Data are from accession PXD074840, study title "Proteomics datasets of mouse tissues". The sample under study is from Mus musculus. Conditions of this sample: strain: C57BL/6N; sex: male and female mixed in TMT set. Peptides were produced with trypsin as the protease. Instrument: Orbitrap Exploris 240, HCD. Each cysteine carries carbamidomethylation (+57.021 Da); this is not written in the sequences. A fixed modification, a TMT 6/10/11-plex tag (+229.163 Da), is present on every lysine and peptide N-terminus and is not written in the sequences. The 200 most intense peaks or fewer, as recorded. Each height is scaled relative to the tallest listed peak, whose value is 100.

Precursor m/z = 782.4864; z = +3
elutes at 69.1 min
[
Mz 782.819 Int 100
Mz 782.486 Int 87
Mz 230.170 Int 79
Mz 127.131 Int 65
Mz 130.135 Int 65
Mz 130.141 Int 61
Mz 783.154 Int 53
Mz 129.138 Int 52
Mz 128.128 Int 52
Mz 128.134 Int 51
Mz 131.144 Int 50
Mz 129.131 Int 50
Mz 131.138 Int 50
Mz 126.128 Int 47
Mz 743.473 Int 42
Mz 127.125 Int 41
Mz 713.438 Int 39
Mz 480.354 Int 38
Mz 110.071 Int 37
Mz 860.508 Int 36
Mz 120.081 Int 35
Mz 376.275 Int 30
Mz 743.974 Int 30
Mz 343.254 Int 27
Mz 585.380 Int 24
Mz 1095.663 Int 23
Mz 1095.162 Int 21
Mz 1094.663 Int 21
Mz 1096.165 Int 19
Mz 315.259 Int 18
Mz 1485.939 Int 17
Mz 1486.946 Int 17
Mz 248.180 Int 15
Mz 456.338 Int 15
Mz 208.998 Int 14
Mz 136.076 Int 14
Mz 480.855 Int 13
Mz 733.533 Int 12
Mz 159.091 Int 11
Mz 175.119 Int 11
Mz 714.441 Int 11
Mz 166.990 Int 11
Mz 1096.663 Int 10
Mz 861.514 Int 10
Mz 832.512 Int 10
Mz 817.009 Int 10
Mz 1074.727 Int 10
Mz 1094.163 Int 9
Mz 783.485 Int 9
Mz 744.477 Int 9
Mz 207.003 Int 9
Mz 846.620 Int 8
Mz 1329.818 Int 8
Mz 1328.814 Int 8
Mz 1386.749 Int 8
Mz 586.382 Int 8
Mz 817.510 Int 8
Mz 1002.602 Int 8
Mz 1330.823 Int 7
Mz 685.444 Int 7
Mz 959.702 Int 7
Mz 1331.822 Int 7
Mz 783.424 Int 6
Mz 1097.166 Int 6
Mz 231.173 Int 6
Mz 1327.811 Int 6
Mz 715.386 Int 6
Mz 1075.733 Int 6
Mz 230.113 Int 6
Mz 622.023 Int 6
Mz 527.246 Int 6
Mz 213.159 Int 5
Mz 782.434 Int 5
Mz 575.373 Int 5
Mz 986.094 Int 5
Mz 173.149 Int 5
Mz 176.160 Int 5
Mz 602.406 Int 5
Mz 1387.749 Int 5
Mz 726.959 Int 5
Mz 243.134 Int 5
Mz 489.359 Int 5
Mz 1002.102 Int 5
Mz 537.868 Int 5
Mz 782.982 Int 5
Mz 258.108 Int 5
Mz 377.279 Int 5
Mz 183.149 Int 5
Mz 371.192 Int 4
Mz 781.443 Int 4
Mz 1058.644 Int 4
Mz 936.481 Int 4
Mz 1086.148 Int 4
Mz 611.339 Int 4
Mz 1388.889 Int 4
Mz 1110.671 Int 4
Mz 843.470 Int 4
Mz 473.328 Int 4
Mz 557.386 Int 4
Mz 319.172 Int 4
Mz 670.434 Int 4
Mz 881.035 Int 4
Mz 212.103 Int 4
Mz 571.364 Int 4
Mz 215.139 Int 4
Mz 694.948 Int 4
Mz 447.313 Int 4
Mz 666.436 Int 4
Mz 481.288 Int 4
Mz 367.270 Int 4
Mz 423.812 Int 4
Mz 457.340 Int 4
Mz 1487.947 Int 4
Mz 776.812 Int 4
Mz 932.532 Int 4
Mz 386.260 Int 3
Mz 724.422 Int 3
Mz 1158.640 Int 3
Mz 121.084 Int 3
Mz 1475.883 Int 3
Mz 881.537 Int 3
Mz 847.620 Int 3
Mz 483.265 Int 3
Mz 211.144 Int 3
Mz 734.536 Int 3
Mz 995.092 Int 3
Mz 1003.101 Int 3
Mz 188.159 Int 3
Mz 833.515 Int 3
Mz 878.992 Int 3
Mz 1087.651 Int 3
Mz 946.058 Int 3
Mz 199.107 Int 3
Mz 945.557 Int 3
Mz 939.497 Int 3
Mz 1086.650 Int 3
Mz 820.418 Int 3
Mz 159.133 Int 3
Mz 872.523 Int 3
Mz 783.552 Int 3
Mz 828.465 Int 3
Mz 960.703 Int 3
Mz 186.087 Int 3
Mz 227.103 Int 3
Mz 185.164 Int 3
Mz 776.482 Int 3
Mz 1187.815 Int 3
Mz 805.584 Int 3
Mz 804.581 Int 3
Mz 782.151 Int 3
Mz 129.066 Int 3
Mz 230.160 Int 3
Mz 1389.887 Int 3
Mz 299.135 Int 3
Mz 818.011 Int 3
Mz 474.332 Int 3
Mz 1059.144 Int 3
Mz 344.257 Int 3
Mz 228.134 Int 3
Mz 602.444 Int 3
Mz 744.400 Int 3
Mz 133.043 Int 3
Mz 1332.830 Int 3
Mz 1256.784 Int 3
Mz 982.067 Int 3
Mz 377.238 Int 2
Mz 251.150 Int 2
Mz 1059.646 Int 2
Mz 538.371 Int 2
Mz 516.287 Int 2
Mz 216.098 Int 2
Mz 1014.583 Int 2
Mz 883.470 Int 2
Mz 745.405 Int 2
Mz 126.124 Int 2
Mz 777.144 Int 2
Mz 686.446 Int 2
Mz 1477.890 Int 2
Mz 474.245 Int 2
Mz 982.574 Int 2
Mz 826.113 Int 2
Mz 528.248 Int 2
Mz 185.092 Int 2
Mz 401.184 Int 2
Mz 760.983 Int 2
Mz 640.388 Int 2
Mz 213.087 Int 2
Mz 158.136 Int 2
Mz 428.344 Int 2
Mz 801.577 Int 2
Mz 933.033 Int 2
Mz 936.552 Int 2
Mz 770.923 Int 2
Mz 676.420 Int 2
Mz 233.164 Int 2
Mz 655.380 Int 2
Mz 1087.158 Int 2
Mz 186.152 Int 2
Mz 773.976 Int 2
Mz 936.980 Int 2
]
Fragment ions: 376.275 y1 +K, 733.533 y2 +K, 367.270 y2++, 846.620 y3 +L, 423.812 y3++, 959.702 y4 +L, 480.354 y4++, 1074.727 y5 +D, 537.868 y5++, 1187.815 y6 +I, 666.436 y8++ +GS, 1388.889 y9 +G, 694.948 y9++, 1485.939 y10 +P, 743.473 y10++, 817.009 y11++ +F, 881.035 y12++ +Q, 945.557 y13++ +E, 1002.102 y14++ +L, 343.254 b1 +I, 456.338 b2 +L, 585.380 b3 +E, 713.438 b4 +Q, 860.508 b5 +F, 1014.583 b7 +PG, 1158.640 b9 +GS, 1386.749 b11 +ID, 872.523 y12-NH3++, 936.552 y13-H2O++, 315.259 a1, 428.344 a2, 557.386 a3, 685.444 a4, 832.512 a5, 776.482 parent-H2O+++, 782.486 parent+++, 212.103 int PGG, 215.139 int LE-CO, 230.113 int EQ-CO, 243.134 int LE, 258.108 int EQ, 299.135 int PGGS, 371.192 int LEQ, 527.246 int PGGSID, 120.081 F immonium, 230.170 whole tag, 126.124 reporter, 126.128 reporter, 127.125 reporter, 127.131 reporter, 128.128 reporter, 128.134 reporter, 129.131 reporter, 129.138 reporter, 130.135 reporter, 130.141 reporter, 131.138 reporter, 131.144 reporter, 121.084 F immonium M+1, 231.173 whole tag M+1, 344.257 b1 M+1, 377.279 y1 M+1, 457.340 b2 M+1, 480.855 y4++ M+1, 528.248 int PGGSID M+1, 538.371 y5++ M+1, 586.382 b3 M+1, 686.446 a4 M+1, 714.441 b4 M+1, 734.536 y2 M+1, 743.974 y10++ M+1, 744.477 y10++ M+2, 776.812 parent-H2O+++ M+1, 777.144 parent-H2O+++ M+2, 782.819 parent+++ M+1, 783.154 parent+++ M+2, 783.485 parent+++ M+3, 817.510 y11++ M+1, 818.011 y11++ M+2, 833.515 a5 M+1, 847.620 y3 M+1, 861.514 b5 M+1, 881.537 y12++ M+1, 946.058 y13++ M+1, 960.703 y4 M+1, 1002.602 y14++ M+1, 1003.101 y14++ M+2, 1075.733 y5 M+1, 1387.749 b11 M+1, 1389.887 y9 M+1, 1486.946 y10 M+1, 1487.947 y10 M+2
Top candidate: ILEQFPGGSIDLLKK
Estimated confidence: secure
Mods: only the fixed ones; Monoisotopic mass: 2344.4339 Da; Matched intensity: 74%; Taxon: Mus musculus; Measured neutral mass: 2344.437 Da; Order not fixed by the main ion series: G8-S9